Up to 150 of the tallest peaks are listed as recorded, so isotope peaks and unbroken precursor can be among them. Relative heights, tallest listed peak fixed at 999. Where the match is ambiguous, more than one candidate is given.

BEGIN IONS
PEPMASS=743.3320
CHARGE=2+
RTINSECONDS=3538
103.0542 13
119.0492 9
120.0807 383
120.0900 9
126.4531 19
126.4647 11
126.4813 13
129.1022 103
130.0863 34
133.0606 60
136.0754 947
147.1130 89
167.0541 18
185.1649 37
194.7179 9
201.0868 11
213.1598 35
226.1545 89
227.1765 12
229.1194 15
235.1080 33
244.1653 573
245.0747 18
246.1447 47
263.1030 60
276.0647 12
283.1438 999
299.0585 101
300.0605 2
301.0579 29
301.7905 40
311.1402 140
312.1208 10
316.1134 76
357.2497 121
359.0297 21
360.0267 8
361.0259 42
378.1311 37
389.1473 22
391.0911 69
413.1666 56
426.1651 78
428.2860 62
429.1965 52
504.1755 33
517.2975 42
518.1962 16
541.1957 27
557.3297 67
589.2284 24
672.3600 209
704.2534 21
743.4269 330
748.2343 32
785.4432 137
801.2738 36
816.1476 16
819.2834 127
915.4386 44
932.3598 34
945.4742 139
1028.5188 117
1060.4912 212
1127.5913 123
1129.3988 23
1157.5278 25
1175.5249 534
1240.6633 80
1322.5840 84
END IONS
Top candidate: YFDDC(+57.02)IDEALPK
Match confidence: 0.99
Mods: carbamidomethylation on C5
Cleavages seen: 11 of 11
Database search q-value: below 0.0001
Protein match: Amine oxidase domain-containing protein (SMACR_02507, A0A8S8ZV60)
Observed mass: 1484.649 Da
Peak identities:
y1 147.1130
y2 244.1653
y3 357.2497
y4 428.2860
y5 557.3297
y6 672.3600
y7 785.4432
y8 945.4742
y9 1060.4912
y10 1175.5249
y11 1322.5840
b2 311.1402
b3 426.1651
b4 541.1957
b9 1129.3988
y1-H2O 129.1022
y1-NH3 130.0863
y2-H2O 226.1545
y10-H2O 1157.5278
a2 283.1438
internal-EA 201.0868
internal-ID 229.1194
internal-FD-CO 235.1080
internal-DE 245.0747
internal-FD 263.1030
internal-DC(+57.02) 276.0647
internal-DEA 316.1134
internal-FDD 378.1311
internal-DC(+57.02)I 389.1473
internal-DDC(+57.02) 391.0911
internal-IDEA 429.1965
internal-DDC(+57.02)I 504.1755
Imm-F 120.0807
Imm-Y 136.0754

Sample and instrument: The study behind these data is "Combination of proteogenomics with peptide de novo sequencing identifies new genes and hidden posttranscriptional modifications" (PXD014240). Sample origin: Sordaria macrospora. Cleaved with trypsin.